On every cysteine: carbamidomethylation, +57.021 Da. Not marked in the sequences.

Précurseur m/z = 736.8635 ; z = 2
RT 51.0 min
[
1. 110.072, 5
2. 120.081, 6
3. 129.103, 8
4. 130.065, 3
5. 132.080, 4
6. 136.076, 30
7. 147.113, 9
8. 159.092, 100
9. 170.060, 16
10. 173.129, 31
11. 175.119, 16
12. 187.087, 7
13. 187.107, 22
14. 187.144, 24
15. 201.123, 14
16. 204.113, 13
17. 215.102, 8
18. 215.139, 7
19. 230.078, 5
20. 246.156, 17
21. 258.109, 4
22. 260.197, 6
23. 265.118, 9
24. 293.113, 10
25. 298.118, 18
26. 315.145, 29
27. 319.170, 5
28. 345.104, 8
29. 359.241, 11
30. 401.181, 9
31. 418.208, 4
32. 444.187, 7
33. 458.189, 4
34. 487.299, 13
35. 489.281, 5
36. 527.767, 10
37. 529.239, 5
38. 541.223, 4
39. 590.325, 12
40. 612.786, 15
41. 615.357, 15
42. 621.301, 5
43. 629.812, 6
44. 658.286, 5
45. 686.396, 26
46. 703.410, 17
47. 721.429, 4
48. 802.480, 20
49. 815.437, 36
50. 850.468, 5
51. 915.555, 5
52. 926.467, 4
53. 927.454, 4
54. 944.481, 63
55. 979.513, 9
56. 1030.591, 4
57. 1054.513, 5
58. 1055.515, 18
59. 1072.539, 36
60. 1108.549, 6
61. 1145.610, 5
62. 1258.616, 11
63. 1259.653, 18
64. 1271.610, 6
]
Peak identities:
175.119: y1
246.156: y2
359.241: y3
487.299: y4
615.357: y5
686.396: y6
815.437: y7
944.481: y8
1072.539: y9
1258.616: y10
629.812: y10^2
215.102: b2
401.181: b3
529.239: b4
658.286: b5
926.467: y8-H2O
927.454: y8-NH3
1055.515: y9-NH3
527.767: y9-H2O^2
621.301: y10-NH3^2
187.107: a2
258.109: internal QE
315.145: internal WQ
444.187: internal WQE
458.189: internal QEEA
159.092: immonium W
First choice: DVWQEEAQQLAR - 0.99
Chemical formula: C63H97N19O22
Backbone bonds with an ion: 10 of 11
From protein: Ras-like protein 2 (PSYICH_LOCUS14347, A0A9P0GMQ0)
Location: 137-148
Precursor neutral mass: 1471.712 Da
Stretches of unproven order: D1-V2

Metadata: Species of origin: Psylliodes chrysocephalus. The study asks whether the microRNA pathway regulates obligatory summer dormancy (aestivation) in the cabbage stem flea beetle. Female adults fed dsRNA against Dicer-1 and Drosha, or control dsRNA against GFP, were sampled before aestivation (5 days) and during aestivation (15 days), with controls also at 30 days. Whole-body proteomes were compared by label-free quantification. Experimental condition: material: whole body, adult females (pool of 4). enzyme=trypsin. Peptides were fragmented with HCD and the spectra were recorded on Q Exactive.